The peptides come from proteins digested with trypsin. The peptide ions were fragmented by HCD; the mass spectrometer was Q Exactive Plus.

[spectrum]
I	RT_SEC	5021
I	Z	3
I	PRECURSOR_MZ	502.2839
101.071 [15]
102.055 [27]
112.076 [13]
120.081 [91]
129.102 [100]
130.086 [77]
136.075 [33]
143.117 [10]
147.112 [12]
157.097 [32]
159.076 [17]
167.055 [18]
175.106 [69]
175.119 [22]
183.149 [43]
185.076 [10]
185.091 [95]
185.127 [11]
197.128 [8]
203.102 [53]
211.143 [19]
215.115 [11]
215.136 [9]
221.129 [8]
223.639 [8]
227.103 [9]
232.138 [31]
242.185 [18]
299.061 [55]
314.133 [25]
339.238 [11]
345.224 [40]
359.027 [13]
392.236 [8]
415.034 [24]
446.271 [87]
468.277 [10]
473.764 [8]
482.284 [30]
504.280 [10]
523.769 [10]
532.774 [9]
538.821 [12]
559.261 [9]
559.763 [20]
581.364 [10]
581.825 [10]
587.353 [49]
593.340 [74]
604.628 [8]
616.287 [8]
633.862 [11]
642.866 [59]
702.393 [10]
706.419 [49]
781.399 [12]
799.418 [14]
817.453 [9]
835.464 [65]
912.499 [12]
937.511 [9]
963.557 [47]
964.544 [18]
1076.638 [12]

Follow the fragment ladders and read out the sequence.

Given a precursor m/z of 502.2839 and a charge of 3+, the neutral mass equals 1503.830 Da.

y ladder as read from the C-terminus, with water plus a proton (19.018) as the base:
y1 175.119: +156.101 = R
y2 232.138: +57.019 = G
y3 345.224: +113.086 = L/I
y4 446.271: +101.047 = T
y5 593.340: +147.069 = F
y6 706.419: +113.079 = L/I
y7 835.464: +129.045 = E
y8 963.557: +128.093 = K
y9 1076.638: +113.081 = L/I
Gap from the last y ion to MH+: 428.20 = residues not identified by this step

For the b series, read from the N-terminus and start from a proton (1.007):
b2 203.102: +202.095 = perhaps A + M, or T + T (order unknown)
b ion 799.418: +596.316 = residues not identified by this step
b ion 912.499: +113.081 = L/I

Joining the ladders at b 203.102 and y 1076.638: 226.10 = perhaps E + P (order unknown)

The steps fix (202.095 Da)(226.10 Da)LKELFTLGR, where a mass stands for residues that they leave open. L stands for leucine or isoleucine, which have the same mass.

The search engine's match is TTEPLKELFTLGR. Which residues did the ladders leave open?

202.095 Da is TT, whose residues add up to 202.095.
226.10 Da is EP, whose residues add up to 226.095.
Total: 1503.830 Da calculated, 1503.830 Da from the precursor.

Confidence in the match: 99%
Fragment assignments: b2-H2O+ 185.091, immonium F 120.081, y4+ 446.271, y5+ 593.340, a2+ 175.106, y7+ 835.464, y11-H2O++ 642.866, b2+ 203.102, y6+ 706.419, y10++ 587.353, y8+ 963.557, int. PL-CO 183.149, y3+ 345.224, y2+ 232.138, y8++ 482.284, immonium E 102.055, b3-H2O+ 314.133, y1+ 175.119, int. PL 211.143, int. LK 242.185, b7+ 799.418, b7-H2O+ 781.399, y9++ 538.821, y9+ 1076.638, b8+ 912.499, int. PLK 339.238, y2-NH3+ 215.115, int. EPLK 468.277, y12++ 702.393, int. PLKEL 581.364, int. EP 227.103, int. TL 215.136, y7-H2O+ 817.453, int. TL-H2O 197.128, y8-NH3++ 473.764, y4++ 223.639